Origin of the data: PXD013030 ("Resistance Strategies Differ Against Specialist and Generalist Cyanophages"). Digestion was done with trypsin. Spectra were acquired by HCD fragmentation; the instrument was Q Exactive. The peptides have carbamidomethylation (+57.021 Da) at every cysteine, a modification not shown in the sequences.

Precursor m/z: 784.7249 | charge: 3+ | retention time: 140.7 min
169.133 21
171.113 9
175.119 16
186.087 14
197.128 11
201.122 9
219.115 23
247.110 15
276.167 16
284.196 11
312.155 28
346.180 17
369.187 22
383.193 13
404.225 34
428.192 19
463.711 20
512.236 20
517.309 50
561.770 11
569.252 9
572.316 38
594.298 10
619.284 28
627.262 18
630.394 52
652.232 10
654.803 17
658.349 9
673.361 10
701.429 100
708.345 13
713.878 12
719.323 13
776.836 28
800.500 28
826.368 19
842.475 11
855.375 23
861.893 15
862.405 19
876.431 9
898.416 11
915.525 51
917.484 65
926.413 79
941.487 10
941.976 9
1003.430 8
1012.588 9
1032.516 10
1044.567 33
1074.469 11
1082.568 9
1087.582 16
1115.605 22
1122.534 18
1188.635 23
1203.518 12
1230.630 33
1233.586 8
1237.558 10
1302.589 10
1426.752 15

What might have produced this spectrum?
RPDPQGGM(ox)APVDAEDVALIQTR
Confidence: 99%
Other candidates: none in contention

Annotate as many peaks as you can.
169.133 [internal-PV-CO], 171.113 [internal-VA], 175.119 [y1], 186.087 [internal-QG], 197.128 [internal-PV], 276.167 [y2], 284.196 [internal-VAL], 312.155 [internal-PVD], 369.187 [b3], 383.193 [internal-APVD], 404.225 [y3], 428.192 [b8++], 463.711 [b9++], 512.236 [b10++], 517.309 [y4], 561.770 [b11++], 594.298 [b5], 619.284 [b12++], 627.262 [internal-PVDAED], 630.394 [y5], 654.803 [b13++], 701.429 [y6], 708.345 [b7], 713.878 [y13++], 719.323 [b14++], 776.836 [b15++], 800.500 [y7], 826.368 [b16++], 855.375 [b8], 861.893 [b17++], 898.416 [a9], 915.525 [y8], 926.413 [b9], 1044.567 [y9], 1115.605 [y10], 1122.534 [b11], 1230.630 [y11], 1237.558 [b12], 1426.752 [y13]

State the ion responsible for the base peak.
What appears at m/z 701.429 is y6, namely the last 6 residues (ALIQTR), charge 1+.